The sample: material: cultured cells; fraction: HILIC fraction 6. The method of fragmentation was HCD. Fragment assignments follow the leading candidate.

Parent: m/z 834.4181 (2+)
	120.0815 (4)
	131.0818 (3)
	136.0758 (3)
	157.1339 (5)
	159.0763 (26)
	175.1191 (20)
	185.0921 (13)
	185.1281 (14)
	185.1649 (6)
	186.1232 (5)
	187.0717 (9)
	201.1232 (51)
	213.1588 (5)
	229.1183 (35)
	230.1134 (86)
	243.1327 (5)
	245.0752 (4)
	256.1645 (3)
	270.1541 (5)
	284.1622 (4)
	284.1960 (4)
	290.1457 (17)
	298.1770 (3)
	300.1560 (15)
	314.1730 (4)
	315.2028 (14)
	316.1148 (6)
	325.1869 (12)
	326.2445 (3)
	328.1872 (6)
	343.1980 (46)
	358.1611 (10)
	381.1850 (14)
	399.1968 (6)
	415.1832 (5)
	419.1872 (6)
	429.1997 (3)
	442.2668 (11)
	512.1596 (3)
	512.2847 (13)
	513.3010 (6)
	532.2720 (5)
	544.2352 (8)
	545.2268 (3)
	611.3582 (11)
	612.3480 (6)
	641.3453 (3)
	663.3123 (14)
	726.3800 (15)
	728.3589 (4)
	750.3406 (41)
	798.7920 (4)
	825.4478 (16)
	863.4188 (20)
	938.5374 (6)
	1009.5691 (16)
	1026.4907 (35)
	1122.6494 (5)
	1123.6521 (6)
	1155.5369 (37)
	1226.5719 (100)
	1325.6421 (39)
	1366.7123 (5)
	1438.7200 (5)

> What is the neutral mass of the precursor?
Multiplying (m/z − 1.00728) by 2 gives a neutral mass of 1666.822 Da.

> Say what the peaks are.
ion	m/z
a2+	131.0818
Imm-Y	136.0758
internal-AL-CO	157.1339
b2+	159.0763
y1+	175.1191
internal-AL	185.1281
internal-LV-CO	185.1649
internal-LS	201.1232
internal-LV	213.1588
b3+	230.1134
internal-LE	243.1327
internal-ED	245.0752
internal-AAL	256.1645
internal-ALV	284.1960
y2+	290.1457
internal-VAE	300.1560
a4+	315.2028
b4-H2O+	325.1869
b4+	343.1980
internal-LED	358.1611
y3+	419.1872
b5+	442.2668
b6+	513.3010
y4+	532.2720
y5+	663.3123
y6+	750.3406
y7+	863.4188
y8+	1026.4907
y9+	1155.5369
y10+	1226.5719
y11+	1325.6421
y12+	1438.7200

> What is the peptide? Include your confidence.
SAALVAEYLSMLEDR, 0.99

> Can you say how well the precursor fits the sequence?
Using the theoretical m/z of 834.4191, one obtains an error of -1.2 ppm.

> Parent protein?
Dedicator of cytokinesis protein 7 (DOCK7, Q96N67), residues 1714 to 1728.

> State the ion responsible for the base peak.
The signal at m/z 1226.5719 corresponds to y10+, namely the last 10 residues (AEYLSMLEDR), charge 1+.

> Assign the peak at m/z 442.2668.
m/z 442.2668 represents b5+, namely the first 5 residues (SAALV), charge 1+.